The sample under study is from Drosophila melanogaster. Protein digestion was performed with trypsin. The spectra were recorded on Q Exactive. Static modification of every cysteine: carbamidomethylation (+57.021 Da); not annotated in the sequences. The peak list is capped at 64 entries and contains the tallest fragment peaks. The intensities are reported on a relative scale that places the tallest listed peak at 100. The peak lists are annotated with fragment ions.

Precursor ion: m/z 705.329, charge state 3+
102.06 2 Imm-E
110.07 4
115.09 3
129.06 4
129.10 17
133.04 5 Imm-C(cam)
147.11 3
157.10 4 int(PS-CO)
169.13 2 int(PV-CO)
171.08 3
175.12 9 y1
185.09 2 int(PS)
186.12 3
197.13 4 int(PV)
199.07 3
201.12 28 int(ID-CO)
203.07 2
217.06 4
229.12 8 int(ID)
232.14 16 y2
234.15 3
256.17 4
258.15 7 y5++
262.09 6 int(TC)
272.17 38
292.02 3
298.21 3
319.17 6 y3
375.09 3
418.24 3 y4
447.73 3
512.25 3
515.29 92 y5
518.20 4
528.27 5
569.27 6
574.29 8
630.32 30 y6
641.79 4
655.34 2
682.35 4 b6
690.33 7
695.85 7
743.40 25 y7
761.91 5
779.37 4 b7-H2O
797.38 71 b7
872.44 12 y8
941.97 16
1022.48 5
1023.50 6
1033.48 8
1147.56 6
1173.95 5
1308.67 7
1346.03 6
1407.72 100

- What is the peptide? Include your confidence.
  {"GRPEEIDPSTCEIDPVSGR": "firm"}